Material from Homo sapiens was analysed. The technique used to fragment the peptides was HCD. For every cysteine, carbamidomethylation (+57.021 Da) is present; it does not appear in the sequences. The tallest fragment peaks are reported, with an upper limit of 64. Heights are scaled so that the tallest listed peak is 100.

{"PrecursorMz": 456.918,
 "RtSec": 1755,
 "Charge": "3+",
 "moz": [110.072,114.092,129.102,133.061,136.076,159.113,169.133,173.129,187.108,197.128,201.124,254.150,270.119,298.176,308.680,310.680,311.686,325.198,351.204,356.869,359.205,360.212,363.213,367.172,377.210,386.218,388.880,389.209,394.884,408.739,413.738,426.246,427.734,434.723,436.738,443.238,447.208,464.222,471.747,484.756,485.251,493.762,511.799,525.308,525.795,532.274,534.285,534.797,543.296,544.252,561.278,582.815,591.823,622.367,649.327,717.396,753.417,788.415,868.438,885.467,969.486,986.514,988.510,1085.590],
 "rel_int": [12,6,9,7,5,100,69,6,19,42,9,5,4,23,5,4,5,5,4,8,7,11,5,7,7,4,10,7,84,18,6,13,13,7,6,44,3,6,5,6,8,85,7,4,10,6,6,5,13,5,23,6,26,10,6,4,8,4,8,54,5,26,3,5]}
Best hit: SVPVTPARPPPHN (99%)
Monoisotopic mass: 1367.7310 Da
Intensity explained: 78%
Cleavages seen: 10 of 12
Protein match: Cell division cycle-associated protein 3 (CDCA3, Q99618)
Residues whose order the peaks leave open: S1-V2, A7-R8
Annotated peaks: 110.07 -> H immonium, 133.06 -> y1, 159.11 -> a2, 169.13 -> int VP-CO, 173.13 -> int VT-CO, 187.11 -> b2, 197.13 -> int VP, 201.12 -> int VT, 270.12 -> y2, 298.18 -> int PVT, 325.20 -> int PAR, 367.17 -> y3, 394.88 -> y11+++, 426.25 -> int TPAR, 434.72 -> y8-NH3++, 443.24 -> y8++, 464.22 -> y4, 484.76 -> y9-H2O++, 485.25 -> y9-NH3++, 493.76 -> y9++, 534.29 -> y10-H2O++, 543.30 -> y10++, 544.25 -> y5-NH3, 561.28 -> y5, 582.82 -> y11-H2O++, 591.82 -> y11++, 622.37 -> int PVTPAR, 788.42 -> y7, 868.44 -> y8-NH3, 885.47 -> y8, 969.49 -> y9-NH3, 986.51 -> y9, 1085.59 -> y10